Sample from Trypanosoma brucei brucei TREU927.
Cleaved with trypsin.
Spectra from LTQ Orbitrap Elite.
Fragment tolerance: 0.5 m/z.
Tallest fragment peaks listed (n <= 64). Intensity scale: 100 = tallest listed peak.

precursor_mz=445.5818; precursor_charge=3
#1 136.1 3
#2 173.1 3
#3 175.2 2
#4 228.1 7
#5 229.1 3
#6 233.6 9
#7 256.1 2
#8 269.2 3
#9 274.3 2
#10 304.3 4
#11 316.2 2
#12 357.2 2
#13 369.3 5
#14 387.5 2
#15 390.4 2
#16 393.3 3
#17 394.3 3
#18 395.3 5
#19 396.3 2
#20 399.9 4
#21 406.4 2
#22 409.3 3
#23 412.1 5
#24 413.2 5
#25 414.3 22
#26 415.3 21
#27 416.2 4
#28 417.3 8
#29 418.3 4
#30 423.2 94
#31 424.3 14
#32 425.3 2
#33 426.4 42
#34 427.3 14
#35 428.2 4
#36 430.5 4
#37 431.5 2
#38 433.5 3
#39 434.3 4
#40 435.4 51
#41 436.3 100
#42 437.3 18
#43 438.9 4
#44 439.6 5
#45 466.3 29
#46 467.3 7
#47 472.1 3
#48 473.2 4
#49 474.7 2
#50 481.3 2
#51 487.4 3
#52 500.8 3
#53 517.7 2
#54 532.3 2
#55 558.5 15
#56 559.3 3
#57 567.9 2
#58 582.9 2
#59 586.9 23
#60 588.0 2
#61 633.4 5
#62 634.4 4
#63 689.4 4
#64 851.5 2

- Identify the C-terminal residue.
  R, arginine.

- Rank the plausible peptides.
  SLRPWGTAPPPR (prob. 99%)

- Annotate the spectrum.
  436.3 -> b4-H2O, 435.4 -> b8++, 426.4 -> b8-H2O++ or a4, 466.3 -> y4, 233.6 -> y4++, 467.3 -> y4 M+1, 369.3 -> y3, 173.1 -> a2, 567.9 -> y10++, 357.2 -> b3, 175.2 -> y1